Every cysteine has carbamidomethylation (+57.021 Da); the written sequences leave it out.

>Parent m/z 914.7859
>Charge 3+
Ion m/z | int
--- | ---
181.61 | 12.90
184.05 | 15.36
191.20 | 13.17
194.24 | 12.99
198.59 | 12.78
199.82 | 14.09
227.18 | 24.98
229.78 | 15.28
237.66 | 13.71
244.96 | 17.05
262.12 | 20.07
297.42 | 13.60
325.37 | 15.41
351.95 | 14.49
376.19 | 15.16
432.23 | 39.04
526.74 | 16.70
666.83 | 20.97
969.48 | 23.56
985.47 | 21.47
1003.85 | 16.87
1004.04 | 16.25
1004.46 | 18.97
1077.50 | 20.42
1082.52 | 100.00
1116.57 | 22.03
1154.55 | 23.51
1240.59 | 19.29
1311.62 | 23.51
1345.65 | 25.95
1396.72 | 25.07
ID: FNFSNDPLAALAAVASAPDAMSSFLSK
Certainty: 60%
Not ruled out: another sequence or form, probability 40%
Precursor neutral mass: 2741.336 Da
Assigned peaks: [(1082.52, "y10"), (1311.62, "y13"), (985.47, "y9"), (1077.50, "b10"), (262.12, "b2"), (1240.59, "y12")]

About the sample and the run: Organism(s): Saccharomyces cerevisiae. Experimental condition: material: affinity pull-down eluate. Peptides were produced with trypsin as the protease. The peptides were measured on Orbitrap Fusion Lumos. Note that fragments of known charge are reported as if singly charged.